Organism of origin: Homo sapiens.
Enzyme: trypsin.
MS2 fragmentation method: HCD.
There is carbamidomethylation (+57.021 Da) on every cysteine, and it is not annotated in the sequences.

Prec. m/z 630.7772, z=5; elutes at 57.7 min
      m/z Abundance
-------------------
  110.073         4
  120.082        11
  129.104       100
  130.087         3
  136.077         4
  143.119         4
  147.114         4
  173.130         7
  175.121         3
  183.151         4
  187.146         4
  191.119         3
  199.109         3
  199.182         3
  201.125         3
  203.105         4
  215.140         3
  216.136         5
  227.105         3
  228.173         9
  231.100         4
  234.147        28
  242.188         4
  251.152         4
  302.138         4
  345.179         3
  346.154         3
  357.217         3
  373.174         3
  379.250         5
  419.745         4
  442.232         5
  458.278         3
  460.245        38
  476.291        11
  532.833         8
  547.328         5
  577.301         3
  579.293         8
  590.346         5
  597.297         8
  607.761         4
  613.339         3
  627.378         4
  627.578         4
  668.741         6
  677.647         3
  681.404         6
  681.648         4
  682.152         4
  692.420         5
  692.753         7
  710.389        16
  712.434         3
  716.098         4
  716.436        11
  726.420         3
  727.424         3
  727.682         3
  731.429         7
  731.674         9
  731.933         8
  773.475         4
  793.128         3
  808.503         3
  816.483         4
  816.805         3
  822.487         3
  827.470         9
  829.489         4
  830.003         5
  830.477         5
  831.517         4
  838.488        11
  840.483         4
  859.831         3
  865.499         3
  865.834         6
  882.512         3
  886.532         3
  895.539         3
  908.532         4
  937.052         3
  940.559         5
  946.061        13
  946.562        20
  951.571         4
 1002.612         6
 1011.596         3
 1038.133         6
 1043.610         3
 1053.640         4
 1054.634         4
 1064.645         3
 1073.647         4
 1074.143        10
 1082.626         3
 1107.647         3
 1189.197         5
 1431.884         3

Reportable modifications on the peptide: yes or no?
No modification to report.

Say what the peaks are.
129.104 is y1-18; 460.245 is y4; 234.147 is y2; 946.562 is y16(2+) 13C; 710.389 is y6; 946.061 is y16(2+); 838.488 is y7; 716.436 is y19(3+) 13C; 120.082 is F immonium; 476.291 is y8(2+); 1074.143 is y19(2+) 13C; 228.173 is b2; 579.293 is y5-18; 532.833 is y9(2+); 692.753 is y18(3+) 13C; 173.130 is int SL-28; 1002.612 is y17(2+); 865.834 is y23(3+) 13C; 1038.133 is y18(2+); 668.741 is y17(3+); 379.250 is int KLH; 442.232 is y4-18; 216.136 is y2-18; 590.346 is y10(2+); 830.477 is y14-17(2+); 692.420 is y18(3+); 419.745 is y7(2+); 716.098 is y19(3+); 242.188 is int LK; 1073.647 is y19(2+); 147.114 is y1; 951.571 is y8; 302.138 is int ATE; 627.578 is precursor-17(5+) 13C; 231.100 is int TE; 110.073 is H immonium; 203.105 is int TE-28; 627.378 is precursor-17(5+); 816.483 is y22(3+); 251.152 is int LH; 187.146 is int IT-28; 345.179 is y3-18; 865.499 is y23(3+); 1043.610 is b19(2+); 373.174 is int ATEA; 227.105 is int PE; 895.539 is y15(2+); 201.125 is int SL; 215.140 is int IT; 130.087 is y1-17; 357.217 is int AAIT; 199.109 is int PE-28; 937.052 is y16-18(2+); 886.532 is y15-18(2+)

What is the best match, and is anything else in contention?
VKSLKFATEAAITILRIDDLIKLHPESK
Assignment confidence: 99%

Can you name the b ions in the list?
b2 and b19.